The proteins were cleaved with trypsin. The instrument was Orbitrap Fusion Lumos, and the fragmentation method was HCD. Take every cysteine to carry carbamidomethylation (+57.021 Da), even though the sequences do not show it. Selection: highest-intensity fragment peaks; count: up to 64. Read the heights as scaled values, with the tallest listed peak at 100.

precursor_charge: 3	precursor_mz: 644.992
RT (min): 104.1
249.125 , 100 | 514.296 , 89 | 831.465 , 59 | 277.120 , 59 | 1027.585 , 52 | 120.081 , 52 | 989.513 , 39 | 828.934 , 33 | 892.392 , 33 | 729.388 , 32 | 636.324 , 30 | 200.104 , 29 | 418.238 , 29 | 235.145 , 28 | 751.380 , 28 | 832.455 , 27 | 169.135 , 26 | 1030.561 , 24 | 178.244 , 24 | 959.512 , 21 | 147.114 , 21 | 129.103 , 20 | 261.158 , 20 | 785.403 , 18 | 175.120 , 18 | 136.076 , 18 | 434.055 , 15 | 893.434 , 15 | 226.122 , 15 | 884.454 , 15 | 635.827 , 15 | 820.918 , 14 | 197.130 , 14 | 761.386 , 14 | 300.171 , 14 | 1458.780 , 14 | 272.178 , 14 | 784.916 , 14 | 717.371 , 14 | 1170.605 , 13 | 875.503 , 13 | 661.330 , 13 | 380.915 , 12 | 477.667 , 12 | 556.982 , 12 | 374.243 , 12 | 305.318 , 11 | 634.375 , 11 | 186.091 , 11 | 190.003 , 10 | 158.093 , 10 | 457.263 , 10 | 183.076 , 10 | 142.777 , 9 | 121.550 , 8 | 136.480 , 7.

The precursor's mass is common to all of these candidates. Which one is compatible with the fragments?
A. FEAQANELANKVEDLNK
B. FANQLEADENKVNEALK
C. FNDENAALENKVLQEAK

Option A, FEAQANELANKVEDLNK. How many b and y ions match? 8 for A, 1 for B and 1 for C.

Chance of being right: 0.99
What each peak is: 120.081 (imm F); 129.103 (y1-H2O+); 147.114 (y1+); 249.125 (a2+); 261.158 (y2+); 277.120 (b2+); 374.243 (y3+); 729.388 (y13++); 828.934 (y15++); 884.454 (y16-H2O++); 959.512 (y8+); 1030.561 (y9+)